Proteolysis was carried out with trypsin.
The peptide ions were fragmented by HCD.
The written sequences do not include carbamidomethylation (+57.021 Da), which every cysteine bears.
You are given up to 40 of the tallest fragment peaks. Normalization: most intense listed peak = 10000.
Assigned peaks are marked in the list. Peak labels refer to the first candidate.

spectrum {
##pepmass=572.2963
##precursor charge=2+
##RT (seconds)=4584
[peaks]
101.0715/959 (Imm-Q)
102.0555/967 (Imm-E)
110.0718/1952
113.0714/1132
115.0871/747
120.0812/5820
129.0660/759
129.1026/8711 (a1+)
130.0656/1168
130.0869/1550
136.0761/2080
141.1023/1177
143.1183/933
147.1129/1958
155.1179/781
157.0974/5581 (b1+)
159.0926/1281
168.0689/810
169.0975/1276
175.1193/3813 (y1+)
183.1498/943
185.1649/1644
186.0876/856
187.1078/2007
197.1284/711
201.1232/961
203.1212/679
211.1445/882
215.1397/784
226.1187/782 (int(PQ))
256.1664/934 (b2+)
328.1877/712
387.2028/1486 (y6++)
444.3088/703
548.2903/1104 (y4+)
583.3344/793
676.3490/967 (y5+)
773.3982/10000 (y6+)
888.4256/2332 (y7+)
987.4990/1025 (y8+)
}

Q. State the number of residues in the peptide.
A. It contains 9 residues.

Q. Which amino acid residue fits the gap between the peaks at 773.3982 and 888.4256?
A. The difference is 115.0274, which corresponds to aspartate (D), residue mass 115.0269.

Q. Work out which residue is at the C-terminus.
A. Arginine (R)

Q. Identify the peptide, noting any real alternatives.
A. (carb)-LVDPQEMLR
How sure: secure